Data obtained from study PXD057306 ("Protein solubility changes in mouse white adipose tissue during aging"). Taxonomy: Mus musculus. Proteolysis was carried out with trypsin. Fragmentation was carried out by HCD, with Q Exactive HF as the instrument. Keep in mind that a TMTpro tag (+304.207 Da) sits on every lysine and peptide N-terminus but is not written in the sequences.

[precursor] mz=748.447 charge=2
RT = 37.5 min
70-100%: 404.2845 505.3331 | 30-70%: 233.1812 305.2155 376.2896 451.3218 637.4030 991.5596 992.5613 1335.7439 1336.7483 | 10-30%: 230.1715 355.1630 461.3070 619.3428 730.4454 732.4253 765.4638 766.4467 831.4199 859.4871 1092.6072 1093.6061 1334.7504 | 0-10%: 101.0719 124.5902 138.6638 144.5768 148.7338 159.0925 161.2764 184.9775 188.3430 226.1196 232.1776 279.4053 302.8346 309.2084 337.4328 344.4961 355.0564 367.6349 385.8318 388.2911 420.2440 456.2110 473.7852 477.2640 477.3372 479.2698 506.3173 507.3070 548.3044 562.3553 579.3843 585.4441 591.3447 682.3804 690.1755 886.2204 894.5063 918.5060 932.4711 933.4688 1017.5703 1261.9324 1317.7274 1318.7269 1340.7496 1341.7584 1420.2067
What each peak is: 101.07: Q immonium, 159.09: W immonium, 226.12: int(PQ), 305.22: intact tag, 355.16: int(PQE), 376.29: a1, 404.28: b1, 451.32: y1, 456.21: int(TPQE), 477.34: a2, 505.33: b2, 637.40: y2, 730.45: b4, 766.45: y3, 859.49: b5, 894.51: y4, 991.56: y5, 1092.61: y6, 1093.61: y6 13C
Shortlist: {"VTPQEWK": "99%"}
Chemical formula: C57[13C]14H112N12[15N]4O18
Calculated monoisotopic mass: 1494.8692 Da
Matched intensity: 53%
Cleavages seen: 6 of 6
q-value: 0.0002
Taxon: Mus musculus
Stretches of unproven order: none
Likely co-fragmented peptide: DQALWQK, 2+, precursor 748.94. Ions: 548.30: b2, 579.38: y2, 619.34: b3, 732.43: b4, 765.46: y3, 918.51: b5